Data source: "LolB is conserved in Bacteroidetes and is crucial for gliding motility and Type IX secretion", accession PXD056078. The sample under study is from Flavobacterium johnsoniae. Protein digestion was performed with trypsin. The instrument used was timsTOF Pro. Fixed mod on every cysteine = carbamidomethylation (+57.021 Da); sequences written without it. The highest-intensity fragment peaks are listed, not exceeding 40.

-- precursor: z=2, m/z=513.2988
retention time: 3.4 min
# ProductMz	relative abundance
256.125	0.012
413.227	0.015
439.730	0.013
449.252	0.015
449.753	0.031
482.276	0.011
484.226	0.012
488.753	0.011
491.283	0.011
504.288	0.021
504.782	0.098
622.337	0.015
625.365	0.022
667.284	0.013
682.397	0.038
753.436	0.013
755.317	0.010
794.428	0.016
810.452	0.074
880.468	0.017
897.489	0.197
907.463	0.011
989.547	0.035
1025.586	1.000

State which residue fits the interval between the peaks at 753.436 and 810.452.
Taking the difference yields 57.016, in agreement with glycine (G), residue mass 57.021.

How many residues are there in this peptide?
A total of 10 residues.

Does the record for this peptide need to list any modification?
No, nothing to report.

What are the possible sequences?
1. KSGAGIVHTR [0.99]

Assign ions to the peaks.
- 1025.586: p
- 897.489: y9
- 504.782: p-NH3++
- 810.452: y8
- 682.397: y6
- 504.288: p-H2O++
- 880.468: y9-NH3
- 413.227: y3
- 449.252: y9++
- 753.436: y7
- 256.125: b3-NH3

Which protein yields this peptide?
VWFA domain-containing protein (SAMN05444388_10998, A0A1M5S2Z8), residues 262 to 271.

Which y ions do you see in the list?
y3, y6, y7, y8 and y9.

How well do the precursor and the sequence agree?
Calculated m/z 513.2962 implies an error of +5.1 ppm.

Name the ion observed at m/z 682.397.
m/z 682.397, ion y6, the last 6 residues (GIVHTR), charge 1+.